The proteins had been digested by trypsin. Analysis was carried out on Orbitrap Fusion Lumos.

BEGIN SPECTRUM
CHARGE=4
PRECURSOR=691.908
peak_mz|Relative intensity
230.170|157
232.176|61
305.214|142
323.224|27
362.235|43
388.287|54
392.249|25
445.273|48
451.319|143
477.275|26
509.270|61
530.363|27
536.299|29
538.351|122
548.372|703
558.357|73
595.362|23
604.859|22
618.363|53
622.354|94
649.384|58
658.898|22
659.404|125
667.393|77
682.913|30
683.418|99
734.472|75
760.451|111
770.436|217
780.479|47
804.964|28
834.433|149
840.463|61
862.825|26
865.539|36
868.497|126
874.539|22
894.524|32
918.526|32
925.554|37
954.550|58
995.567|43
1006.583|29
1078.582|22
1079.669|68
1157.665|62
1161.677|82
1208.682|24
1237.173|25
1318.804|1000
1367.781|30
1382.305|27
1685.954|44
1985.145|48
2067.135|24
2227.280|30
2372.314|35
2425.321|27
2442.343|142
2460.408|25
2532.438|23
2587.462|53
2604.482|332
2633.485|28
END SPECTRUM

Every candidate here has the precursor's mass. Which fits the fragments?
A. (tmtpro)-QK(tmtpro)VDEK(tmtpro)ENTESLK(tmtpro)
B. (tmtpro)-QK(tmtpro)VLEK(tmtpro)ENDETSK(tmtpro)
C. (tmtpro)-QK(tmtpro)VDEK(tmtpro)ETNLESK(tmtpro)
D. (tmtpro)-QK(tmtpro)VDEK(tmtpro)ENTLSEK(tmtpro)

C fits best. Matching the b and y ions to the spectrum gives 8 for A, 4 for B, 12 for C and 9 for D.

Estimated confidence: near certain, 99%
Ion assignments: 305.214: whole tag, 451.319: y1, 538.351: y2, 604.859: b5++, 649.384: y3-H2O, 667.393: y3, 780.479: y4, 894.524: y5, 995.567: y6, 1079.669: b4, 1157.665: b12++, 1685.954: y9, 1985.145: b9, 2227.280: b11